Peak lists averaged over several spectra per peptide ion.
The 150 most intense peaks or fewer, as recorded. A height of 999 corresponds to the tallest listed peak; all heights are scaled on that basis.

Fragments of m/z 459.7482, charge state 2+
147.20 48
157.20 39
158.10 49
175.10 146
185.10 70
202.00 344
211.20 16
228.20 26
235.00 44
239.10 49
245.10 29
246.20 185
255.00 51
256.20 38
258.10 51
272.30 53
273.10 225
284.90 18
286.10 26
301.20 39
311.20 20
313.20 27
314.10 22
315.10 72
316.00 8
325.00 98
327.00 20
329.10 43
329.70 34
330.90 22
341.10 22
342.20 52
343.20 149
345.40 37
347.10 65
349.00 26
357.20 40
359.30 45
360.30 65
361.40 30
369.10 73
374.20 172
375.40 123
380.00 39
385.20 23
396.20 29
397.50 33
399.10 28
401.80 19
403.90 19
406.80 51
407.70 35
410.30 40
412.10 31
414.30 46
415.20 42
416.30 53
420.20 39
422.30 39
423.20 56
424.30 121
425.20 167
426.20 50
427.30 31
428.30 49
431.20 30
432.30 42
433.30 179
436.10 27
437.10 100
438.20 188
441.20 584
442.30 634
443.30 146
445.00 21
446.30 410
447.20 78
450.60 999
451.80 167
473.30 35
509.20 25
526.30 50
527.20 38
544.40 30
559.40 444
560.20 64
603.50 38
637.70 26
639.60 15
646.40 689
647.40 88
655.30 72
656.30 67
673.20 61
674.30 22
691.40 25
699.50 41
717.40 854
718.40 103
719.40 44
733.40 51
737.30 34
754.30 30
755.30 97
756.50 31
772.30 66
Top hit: SNASIAEVK
P(correct): 99%
Alternative assignments: none close
Modified residues: none | Formula: C38H67N11O15 | Explained intensity: 48% | Bond coverage: 6 of 8 | From protein: Putative fatty acid elongase 2 (SPAC1639.01c, Q7LKX0) | Protein positions: 338-346 | Protein's organism: Schizosaccharomyces pombe | Order not shown by the fragments: S1-N2, A6-E7
Ions assigned:
- 147.20: y1
- 185.10: b2-NH3
- 202.00: b2
- 228.20: y2-H2O
- 245.10: a3
- 246.20: y2
- 273.10: b3
- 342.20: b4-H2O
- 343.20: b4-NH3
- 357.20: y3-H2O
- 428.30: y4-H2O
- 446.30: y4
- 447.20: y4 iso1
- 450.60: p-H2O 2+
- 473.30: b5
- 526.30: b6-H2O
- 559.40: y5
- 646.40: y6
- 647.40: y6 iso1
- 655.30: b7-H2O
- 717.40: y7
- 718.40: y7 iso1
- 755.30: b8-NH3

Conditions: The sample material stems from Schizosaccharomyces pombe. Fragmentation | CID. Fragment m/z values are accurate only to about 0.5.